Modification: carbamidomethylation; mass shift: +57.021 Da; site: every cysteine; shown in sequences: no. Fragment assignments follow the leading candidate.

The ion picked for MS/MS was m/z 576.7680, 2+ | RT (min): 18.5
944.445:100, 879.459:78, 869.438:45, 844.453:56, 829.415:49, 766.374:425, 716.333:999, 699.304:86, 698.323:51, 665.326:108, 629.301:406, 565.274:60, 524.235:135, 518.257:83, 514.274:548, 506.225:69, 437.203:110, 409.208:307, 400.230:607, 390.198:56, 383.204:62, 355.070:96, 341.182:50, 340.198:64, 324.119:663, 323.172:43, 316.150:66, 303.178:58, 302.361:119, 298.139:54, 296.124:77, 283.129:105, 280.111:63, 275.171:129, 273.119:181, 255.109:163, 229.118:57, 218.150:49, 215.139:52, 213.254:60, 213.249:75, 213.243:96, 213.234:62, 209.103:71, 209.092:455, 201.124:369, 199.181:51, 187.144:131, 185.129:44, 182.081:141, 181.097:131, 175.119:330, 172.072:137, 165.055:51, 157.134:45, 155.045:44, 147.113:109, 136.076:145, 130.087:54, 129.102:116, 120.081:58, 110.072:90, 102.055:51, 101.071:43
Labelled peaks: 716.333 [y6]; 324.119 [b3]; 400.230 [y3]; 514.274 [y4]; 209.092 [b2]; 629.301 [y5]; 201.124 [LS internal]; 175.119 [y1]; 409.208 [a4]; 524.235 [b5]; 181.097 [a2]; 437.203 [b4]; 944.445 [y8]; 699.304 [y6-NH3]; 296.124 [a3]; 506.225 [b5-H2O]; 316.150 [DLS internal]; 383.204 [y3-NH3]; 303.178 [y2]; 229.118 [DL internal]; 298.139 [DLS-H2O internal]; 698.323 [y6-H2O]; 829.415 [y7]; 101.071 [Imm-Q]
Best match: (-17.03)-QPDLSDNPQR 99%
Error: +0.6 ppm
Share of listed intensity explained: 61%
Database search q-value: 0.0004
Residues whose order the peaks leave open: Q1-P2

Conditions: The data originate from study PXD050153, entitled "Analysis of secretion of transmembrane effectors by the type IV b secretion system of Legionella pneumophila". Sample from Legionella pneumophila. Digestion enzyme: trypsin. Which instrument and fragmentation? Q Exactive and HCD.